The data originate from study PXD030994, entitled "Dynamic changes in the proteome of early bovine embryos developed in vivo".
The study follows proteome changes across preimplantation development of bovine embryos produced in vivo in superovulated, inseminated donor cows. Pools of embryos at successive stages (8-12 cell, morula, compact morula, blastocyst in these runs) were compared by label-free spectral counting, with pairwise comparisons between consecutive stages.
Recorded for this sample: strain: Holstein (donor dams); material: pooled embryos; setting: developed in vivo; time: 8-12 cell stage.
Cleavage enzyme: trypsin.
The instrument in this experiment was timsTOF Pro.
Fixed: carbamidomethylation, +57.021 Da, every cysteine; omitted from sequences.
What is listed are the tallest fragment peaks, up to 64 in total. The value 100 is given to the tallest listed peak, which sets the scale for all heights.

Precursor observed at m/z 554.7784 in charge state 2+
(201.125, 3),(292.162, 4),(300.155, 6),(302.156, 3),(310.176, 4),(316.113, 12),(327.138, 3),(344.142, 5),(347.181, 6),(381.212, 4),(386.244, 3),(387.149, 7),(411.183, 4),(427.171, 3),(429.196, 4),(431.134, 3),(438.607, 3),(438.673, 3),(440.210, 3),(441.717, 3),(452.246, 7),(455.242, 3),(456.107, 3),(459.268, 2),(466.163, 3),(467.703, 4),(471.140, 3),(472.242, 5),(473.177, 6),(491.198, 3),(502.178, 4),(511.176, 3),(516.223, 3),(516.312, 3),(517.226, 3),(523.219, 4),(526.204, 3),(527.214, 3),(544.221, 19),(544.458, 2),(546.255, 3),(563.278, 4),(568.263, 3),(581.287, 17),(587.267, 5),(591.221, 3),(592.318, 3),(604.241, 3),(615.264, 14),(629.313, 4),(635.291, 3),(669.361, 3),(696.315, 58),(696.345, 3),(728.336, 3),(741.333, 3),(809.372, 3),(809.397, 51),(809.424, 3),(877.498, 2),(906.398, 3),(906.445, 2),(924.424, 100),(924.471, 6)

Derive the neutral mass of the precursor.
Taking the proton mass 1.00728 off the m/z and then multiplying by 2 gives 1107.542 Da.

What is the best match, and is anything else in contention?
ALDLDEAAYK [0.99]

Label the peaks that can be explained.
* 310.176 = y2
* 381.212 = y3
* 452.246 = y4
* 581.287 = y5
* 696.315 = y6
* 809.397 = y7
* 924.424 = y8
* 300.155 = b3
* 728.336 = b7
* 292.162 = y2-H2O
* 563.278 = y5-H2O
* 906.398 = y8-H2O
* 546.255 = p-NH3^2
* 316.113 = int(DEA)
* 344.142 = int(DLD)
* 387.149 = int(DEAA)
* 429.196 = int(LDEA)